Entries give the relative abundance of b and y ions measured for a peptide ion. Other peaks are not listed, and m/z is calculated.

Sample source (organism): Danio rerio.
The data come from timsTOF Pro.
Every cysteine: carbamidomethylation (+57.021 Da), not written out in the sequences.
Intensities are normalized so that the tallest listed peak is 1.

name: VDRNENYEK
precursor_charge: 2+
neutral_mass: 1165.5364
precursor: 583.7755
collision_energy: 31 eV
msms:
  - {x: 276.155, rel: 0.06, annotation: "y2"}
  - {x: 371.204, rel: 0.14, annotation: "b3"}
  - {x: 439.219, rel: 0.32, annotation: "y3"}
  - {x: 485.247, rel: 0.26, annotation: "b4"}
  - {x: 553.262, rel: 0.29, annotation: "y4"}
  - {x: 614.289, rel: 0.37, annotation: "b5"}
  - {x: 682.304, rel: 0.23, annotation: "y5"}
  - {x: 728.332, rel: 1.00, annotation: "b6"}
  - {x: 796.347, rel: 0.20, annotation: "y6"}
  - {x: 891.396, rel: 0.53, annotation: "b7"}
  - {x: 952.448, rel: 0.06, annotation: "y7"}
  - {x: 1020.438, rel: 0.45, annotation: "b8"}
  - {x: 1067.475, rel: 0.15, annotation: "y8"}

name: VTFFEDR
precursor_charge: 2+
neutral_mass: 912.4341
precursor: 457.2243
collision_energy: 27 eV
msms:
  - {x: 175.119, rel: 0.03, annotation: "y1"}
  - {x: 201.123, rel: 0.03, annotation: "b2"}
  - {x: 290.146, rel: 0.14, annotation: "y2"}
  - {x: 419.188, rel: 0.18, annotation: "y3"}
  - {x: 495.260, rel: 0.01, annotation: "b4"}
  - {x: 566.257, rel: 0.84, annotation: "y4"}
  - {x: 713.325, rel: 1.00, annotation: "y5"}
  - {x: 739.330, rel: 0.01, annotation: "b6"}
  - {x: 814.373, rel: 0.52, annotation: "y6"}

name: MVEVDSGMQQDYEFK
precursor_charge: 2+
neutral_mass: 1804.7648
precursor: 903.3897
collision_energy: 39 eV
msms:
  - {x: 231.116, rel: 0.40, annotation: "b2"}
  - {x: 294.181, rel: 0.88, annotation: "y2"}
  - {x: 360.159, rel: 1.00, annotation: "b3"}
  - {x: 423.224, rel: 0.42, annotation: "y3"}
  - {x: 459.227, rel: 0.80, annotation: "b4"}
  - {x: 574.254, rel: 0.49, annotation: "b5"}
  - {x: 586.287, rel: 0.43, annotation: "y4"}
  - {x: 661.286, rel: 0.31, annotation: "b6"}
  - {x: 701.314, rel: 0.71, annotation: "y5"}
  - {x: 718.308, rel: 0.26, annotation: "b7"}
  - {x: 829.373, rel: 0.26, annotation: "y6"}
  - {x: 849.348, rel: 0.64, annotation: "b8"}
  - {x: 957.431, rel: 0.39, annotation: "y7"}
  - {x: 977.407, rel: 0.46, annotation: "b9"}
  - {x: 1088.472, rel: 0.26, annotation: "y8"}
  - {x: 1105.465, rel: 0.25, annotation: "b10"}
  - {x: 1145.493, rel: 0.69, annotation: "y9"}
  - {x: 1232.525, rel: 0.22, annotation: "y10"}
  - {x: 1347.552, rel: 0.47, annotation: "y11"}
  - {x: 1446.621, rel: 0.48, annotation: "y12"}
  - {x: 1575.663, rel: 0.10, annotation: "y13"}

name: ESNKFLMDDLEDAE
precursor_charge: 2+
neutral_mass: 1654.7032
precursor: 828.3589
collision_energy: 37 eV
msms:
  - {x: 331.125, rel: 0.52, annotation: "b3"}
  - {x: 334.124, rel: 0.12, annotation: "y3"}
  - {x: 459.220, rel: 0.29, annotation: "b4"}
  - {x: 463.167, rel: 0.28, annotation: "y4"}
  - {x: 576.251, rel: 0.70, annotation: "y5"}
  - {x: 606.288, rel: 0.78, annotation: "b5"}
  - {x: 691.278, rel: 0.64, annotation: "y6"}
  - {x: 719.372, rel: 1.00, annotation: "b6"}
  - {x: 806.305, rel: 0.25, annotation: "y7"}
  - {x: 850.413, rel: 0.60, annotation: "b7"}
  - {x: 937.346, rel: 0.42, annotation: "y8"}
  - {x: 965.440, rel: 0.36, annotation: "b8"}
  - {x: 1050.430, rel: 0.29, annotation: "y9"}
  - {x: 1080.467, rel: 0.30, annotation: "b9"}
  - {x: 1193.551, rel: 0.29, annotation: "b10"}

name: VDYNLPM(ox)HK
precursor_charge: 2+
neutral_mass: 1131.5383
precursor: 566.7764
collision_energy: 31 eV
msms:
  - {x: 215.103, rel: 0.18, annotation: "b2"}
  - {x: 284.172, rel: 0.16, annotation: "y2"}
  - {x: 378.166, rel: 0.10, annotation: "b3"}
  - {x: 431.207, rel: 0.15, annotation: "y3"}
  - {x: 492.209, rel: 0.33, annotation: "b4"}
  - {x: 528.260, rel: 1.00, annotation: "y4"}
  - {x: 605.293, rel: 0.13, annotation: "b5"}
  - {x: 641.344, rel: 0.33, annotation: "y5"}
  - {x: 702.346, rel: 0.14, annotation: "b6"}
  - {x: 755.387, rel: 0.24, annotation: "y6"}
  - {x: 918.450, rel: 0.31, annotation: "y7"}
  - {x: 1033.477, rel: 0.05, annotation: "y8"}